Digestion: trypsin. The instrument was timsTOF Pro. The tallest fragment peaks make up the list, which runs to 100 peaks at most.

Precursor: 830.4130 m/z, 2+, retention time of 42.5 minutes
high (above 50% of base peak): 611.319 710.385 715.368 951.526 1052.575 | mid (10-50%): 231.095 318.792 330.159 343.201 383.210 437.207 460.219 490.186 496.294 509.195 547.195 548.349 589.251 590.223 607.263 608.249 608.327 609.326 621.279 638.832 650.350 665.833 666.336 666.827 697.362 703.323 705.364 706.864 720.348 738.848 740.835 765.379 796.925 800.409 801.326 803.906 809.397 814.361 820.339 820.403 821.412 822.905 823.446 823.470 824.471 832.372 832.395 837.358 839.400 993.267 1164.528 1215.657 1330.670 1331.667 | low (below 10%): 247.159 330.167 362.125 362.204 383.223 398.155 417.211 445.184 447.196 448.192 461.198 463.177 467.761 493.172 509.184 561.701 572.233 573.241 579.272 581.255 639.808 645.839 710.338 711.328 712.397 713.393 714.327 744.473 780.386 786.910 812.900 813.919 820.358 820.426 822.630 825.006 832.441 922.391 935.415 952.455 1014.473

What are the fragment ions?
| m/z | ion |
|---|---|
| 231.095 | b2 |
| 330.159 | b3 |
| 383.210 | y3 |
| 437.207 | int(DLHA) |
| 445.184 | b4 |
| 496.294 | y4 |
| 608.249 | b5 |
| 608.327 | y10++ |
| 611.319 | y5 |
| 665.833 | y11++ |
| 666.336 | y11++ M+1 |
| 710.385 | y6 |
| 715.368 | y12++ |
| 821.412 | precursor-H2O++ |
| 823.470 | y7 |
| 837.358 | b7 |
| 951.526 | y8 |
| 1052.575 | y9 |
| 1164.528 | b10 |
| 1330.670 | y11 |
| 1331.667 | y11 M+1 |

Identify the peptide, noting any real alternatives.
TEVN(deam)YTQLVDLHAR
Certainty: firm